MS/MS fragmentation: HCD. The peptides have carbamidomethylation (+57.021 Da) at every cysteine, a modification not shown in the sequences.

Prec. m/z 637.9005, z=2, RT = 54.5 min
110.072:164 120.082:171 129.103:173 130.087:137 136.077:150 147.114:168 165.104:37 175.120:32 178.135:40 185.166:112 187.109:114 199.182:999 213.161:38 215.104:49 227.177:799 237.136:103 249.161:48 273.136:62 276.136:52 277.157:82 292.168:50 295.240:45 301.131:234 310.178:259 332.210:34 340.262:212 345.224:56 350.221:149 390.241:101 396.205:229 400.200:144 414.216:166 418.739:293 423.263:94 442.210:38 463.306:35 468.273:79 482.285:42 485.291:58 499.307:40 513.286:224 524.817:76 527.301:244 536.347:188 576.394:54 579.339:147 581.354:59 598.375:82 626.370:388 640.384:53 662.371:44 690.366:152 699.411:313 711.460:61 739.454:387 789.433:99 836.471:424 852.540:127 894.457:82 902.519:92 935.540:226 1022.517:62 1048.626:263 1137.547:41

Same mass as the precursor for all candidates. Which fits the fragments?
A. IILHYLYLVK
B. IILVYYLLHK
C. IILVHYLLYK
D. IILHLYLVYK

Choice C, IILVHYLLYK. Matching the b and y ions to the spectrum gives 9 for A, 10 for B, 17 for C and 9 for D.

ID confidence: 99%
Peak annotations:
immonium H: 110.072
y(1)-H2O: 129.103
y(1)-NH3: 130.087
immonium Y: 136.077
y(1): 147.114
internal LV-CO: 185.166
a(2): 199.182
internal LV: 213.161
b(2): 227.177
internal VH: 237.136
internal YL-CO: 249.161
internal HY-CO: 273.136
internal YL: 277.157
y(2)-H2O: 292.168
internal HY: 301.131
y(2): 310.178
b(3): 340.262
internal LVH: 350.221
internal YLL: 390.241
internal VHY: 400.200
internal HYL: 414.216
y(6)++: 418.739
y(3): 423.263
internal ILVH: 463.306
y(7)++: 468.273
internal LVHY: 513.286
y(8)++: 524.817
internal HYLL: 527.301
y(4): 536.347
b(5): 576.394
y(9)++: 581.354
y(5): 699.411
a(6): 711.460
b(6): 739.454
y(6): 836.471
b(7): 852.540
y(7): 935.540
y(8): 1048.626